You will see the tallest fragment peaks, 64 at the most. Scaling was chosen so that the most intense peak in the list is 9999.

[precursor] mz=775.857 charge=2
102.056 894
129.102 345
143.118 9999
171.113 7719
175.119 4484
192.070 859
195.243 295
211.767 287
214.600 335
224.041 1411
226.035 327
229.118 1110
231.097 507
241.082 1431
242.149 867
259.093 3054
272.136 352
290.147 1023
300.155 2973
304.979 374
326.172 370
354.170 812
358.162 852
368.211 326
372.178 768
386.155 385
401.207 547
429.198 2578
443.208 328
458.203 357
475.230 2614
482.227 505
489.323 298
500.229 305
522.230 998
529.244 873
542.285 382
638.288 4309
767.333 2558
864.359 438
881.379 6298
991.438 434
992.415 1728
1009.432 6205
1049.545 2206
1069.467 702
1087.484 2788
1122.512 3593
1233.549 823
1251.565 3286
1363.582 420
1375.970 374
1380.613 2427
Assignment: AVEELQNEYGQDR
Estimated probability: 99%
Also possible: n/a
PTMs: none | Chemical formula: C64H99N19O26 | Theoretical neutral mass: 1549.7009 Da | Matched intensity: 83% | Cleavages seen: 10 of 12 | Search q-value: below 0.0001 | From protein: Peptidase T (pepT, P55179) | Protein positions: 300-312 | Protein's organism: Bacillus subtilis | Measured neutral mass: 1549.699 Da | Residues the ladder does not order: A1-V2, G10-Q11
Peak labels: {"102.056": "imm(E)", "143.118": "a2+", "171.113": "b2+", "175.119": "y1+", "229.118": "int(VE)", "231.097": "int(EE-CO)", "241.082": "int(EE-H2O)", "242.149": "int(LQ)", "259.093": "int(EE)", "272.136": "y2-H2O+", "290.147": "y2+", "300.155": "b3+", "354.170": "int(EEL-H2O)", "358.162": "int(VEE)", "372.178": "int(EEL)", "429.198": "b4+", "458.203": "y4-NH3+", "475.230": "y4+", "542.285": "b5+", "638.288": "y5+", "767.333": "y6+", "864.359": "y7-NH3+", "881.379": "y7+", "991.438": "y8-H2O+", "992.415": "y8-NH3+", "1009.432": "y8+", "1122.512": "y9+", "1233.549": "y10-H2O+", "1251.565": "y10+", "1363.582": "y11-NH3+", "1380.613": "y11+"}

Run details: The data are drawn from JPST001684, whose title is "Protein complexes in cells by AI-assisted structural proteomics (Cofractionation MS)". The sample analysed here came from Bacillus subtilis subsp. subtilis str. 168. The sample: strain: 168. Digestion was done with trypsin. Note that the instrument was Q Exactive.